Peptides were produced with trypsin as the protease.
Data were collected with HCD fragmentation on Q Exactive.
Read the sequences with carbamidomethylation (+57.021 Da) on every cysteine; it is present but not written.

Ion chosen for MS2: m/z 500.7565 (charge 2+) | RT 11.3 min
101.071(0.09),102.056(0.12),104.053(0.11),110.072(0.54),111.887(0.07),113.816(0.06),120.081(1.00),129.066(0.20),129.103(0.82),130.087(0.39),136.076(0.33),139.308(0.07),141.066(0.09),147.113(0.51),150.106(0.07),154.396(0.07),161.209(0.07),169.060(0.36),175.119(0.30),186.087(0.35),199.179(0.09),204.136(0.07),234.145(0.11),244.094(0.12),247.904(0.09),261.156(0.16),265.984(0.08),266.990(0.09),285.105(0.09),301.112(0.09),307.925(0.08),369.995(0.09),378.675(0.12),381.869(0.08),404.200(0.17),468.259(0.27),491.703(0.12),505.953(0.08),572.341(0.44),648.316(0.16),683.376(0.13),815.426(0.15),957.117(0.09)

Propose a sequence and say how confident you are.
#1 GQDQPTLNK (prob. 0.98)

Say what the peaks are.
129.103 = y1-18 | 147.113 = y1 | 572.341 = y5 | 130.087 = y1-17 | 169.060 = b2-17 | 186.087 = b2 | 261.156 = y2 | 815.426 = y7 | 683.376 = y6-17 | 301.112 = b3 | 101.071 = Q immonium

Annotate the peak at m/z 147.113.
mz=147.113; ion=y1; description=the last residue (K), charge 1+

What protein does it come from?
A disintegrin and metalloproteinase with thrombospondin motifs 13 (adamts13, A0A1S3NJZ7), residues 1004 to 1012.

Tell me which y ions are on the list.
y1, y2, y5 and y7.

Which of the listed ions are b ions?
b2 and b3.